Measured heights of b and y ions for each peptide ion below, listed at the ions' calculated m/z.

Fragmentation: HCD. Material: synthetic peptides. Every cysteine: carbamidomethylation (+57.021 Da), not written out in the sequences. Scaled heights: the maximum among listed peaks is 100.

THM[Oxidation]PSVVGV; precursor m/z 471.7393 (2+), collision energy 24
118.086	19	y1+
175.108	100	y2+
239.114	5	b2+
274.176	26	y3+
285.621	3	b5++
335.155	5	b6++
373.245	1	y4+
384.689	7	b7++
386.149	21	b3+
413.200	10	b8++
557.329	1	y6+
570.234	5	b5+
669.302	70	b6+
704.365	11	y7+
768.371	99	b7+
825.392	32	b8+

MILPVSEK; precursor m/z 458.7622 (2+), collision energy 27
147.113	8	y1+
245.132	56	b2+
276.155	1	y2+
280.158	5	y5++
336.700	10	y6++
358.216	8	b3+
363.187	9	y3+
462.256	4	y4+
559.309	74	y5+
672.393	100	y6+
785.477	21	y7+

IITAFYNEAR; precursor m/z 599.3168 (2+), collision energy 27
175.119	2	y1+
227.175	37	b2+
246.156	4	y2+
326.656	1	y5++
328.223	10	b3+
375.199	2	y3+
399.260	3	b4+
400.190	6	y6++
435.709	1	y7++
486.233	5	y8++
489.242	9	y4+
542.775	3	y9++
546.329	1	b5+
652.305	23	y5+
709.392	1	b6+
799.373	34	y6+
870.410	22	y7+
952.477	1	b8+
971.458	100	y8+
1084.542	5	y9+

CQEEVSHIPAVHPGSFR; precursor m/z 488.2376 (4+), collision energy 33
175.119	12	y1+
282.150	40	y5++
289.096	8	b2+
322.187	1	y2+
350.680	14	y6++
400.214	5	y7++
406.556	2	y11+++
409.219	5	y3+
418.139	5	b3+
435.567	5	y12+++
435.674	9	b7++
435.733	4	y8++
466.241	23	y4+
468.590	1	y13+++
484.259	44	y9++
492.216	2	b8++
511.604	1	y14+++
540.801	5	y10++
547.182	6	b4+
554.618	1	y15+++
563.294	100	y5+
576.261	5	b10++
646.250	4	b5+
652.847	1	y12++
700.353	16	y6+
733.282	3	b6+
799.421	6	y7+
870.341	5	b7+
967.511	12	y9+
983.425	5	b8+